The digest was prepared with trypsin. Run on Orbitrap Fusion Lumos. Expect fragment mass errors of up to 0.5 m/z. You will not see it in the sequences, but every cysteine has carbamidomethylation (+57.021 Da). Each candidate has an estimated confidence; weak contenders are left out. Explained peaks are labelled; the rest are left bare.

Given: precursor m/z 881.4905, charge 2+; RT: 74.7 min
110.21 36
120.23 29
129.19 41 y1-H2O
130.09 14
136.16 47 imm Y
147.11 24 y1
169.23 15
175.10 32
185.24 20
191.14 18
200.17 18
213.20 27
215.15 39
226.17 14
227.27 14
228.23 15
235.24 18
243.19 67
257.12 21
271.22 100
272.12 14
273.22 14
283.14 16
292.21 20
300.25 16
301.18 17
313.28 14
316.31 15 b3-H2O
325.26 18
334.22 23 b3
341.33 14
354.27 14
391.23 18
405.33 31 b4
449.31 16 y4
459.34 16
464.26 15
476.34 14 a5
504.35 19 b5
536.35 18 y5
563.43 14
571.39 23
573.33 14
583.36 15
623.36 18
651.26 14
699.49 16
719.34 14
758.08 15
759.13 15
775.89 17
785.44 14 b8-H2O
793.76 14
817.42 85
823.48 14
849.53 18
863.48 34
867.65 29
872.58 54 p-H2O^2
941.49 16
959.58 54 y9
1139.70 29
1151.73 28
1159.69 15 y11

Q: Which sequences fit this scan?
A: LGYAVVTVPNIVSNTSK (99%)

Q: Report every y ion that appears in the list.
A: y1, y4, y5, y9 and y11.